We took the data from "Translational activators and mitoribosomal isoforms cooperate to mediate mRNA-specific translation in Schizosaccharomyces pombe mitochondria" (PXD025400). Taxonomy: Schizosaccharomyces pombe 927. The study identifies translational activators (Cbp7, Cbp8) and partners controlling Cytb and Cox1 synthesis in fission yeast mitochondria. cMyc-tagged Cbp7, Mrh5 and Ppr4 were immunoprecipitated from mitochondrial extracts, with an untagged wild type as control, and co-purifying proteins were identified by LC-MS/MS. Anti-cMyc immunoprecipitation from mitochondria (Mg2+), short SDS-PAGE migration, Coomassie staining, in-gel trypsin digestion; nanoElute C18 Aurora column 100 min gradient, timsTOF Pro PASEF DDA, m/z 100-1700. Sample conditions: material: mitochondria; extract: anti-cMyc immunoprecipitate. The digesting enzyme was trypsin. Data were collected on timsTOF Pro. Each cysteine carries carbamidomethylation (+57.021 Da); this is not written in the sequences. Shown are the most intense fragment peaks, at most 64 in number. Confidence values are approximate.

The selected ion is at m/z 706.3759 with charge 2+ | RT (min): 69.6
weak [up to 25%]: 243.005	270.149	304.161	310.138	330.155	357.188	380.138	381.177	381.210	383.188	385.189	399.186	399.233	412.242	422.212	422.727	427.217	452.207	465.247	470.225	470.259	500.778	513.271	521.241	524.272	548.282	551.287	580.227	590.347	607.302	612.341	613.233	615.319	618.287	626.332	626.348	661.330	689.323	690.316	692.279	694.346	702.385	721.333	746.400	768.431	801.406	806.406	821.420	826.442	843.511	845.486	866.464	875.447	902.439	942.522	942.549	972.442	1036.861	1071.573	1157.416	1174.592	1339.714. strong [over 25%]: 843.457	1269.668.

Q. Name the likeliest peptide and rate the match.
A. AAPTEVPSILEER
Match probability: 99%

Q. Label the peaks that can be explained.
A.
m/z 843.457: y7
m/z 1269.668: y11
m/z 942.522: y8
m/z 470.225: b5
m/z 427.217: PTEV internal
m/z 399.186: APTE internal
m/z 1071.573: y9
m/z 551.287: b6-H2O
m/z 746.400: y6
m/z 866.464: b9
m/z 626.332: y11-H2O 2+
m/z 304.161: y2
m/z 826.442: y7-NH3
m/z 524.272: PTEVP internal
m/z 452.207: b5-H2O

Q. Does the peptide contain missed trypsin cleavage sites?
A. None present.

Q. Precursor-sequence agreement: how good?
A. The expected m/z is 706.3750, making the error +1.3 ppm.

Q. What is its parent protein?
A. ATP synthase subunit alpha, mitochondrial (atp1, P24487), residues 31 to 43.

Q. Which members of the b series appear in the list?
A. b5 and b9.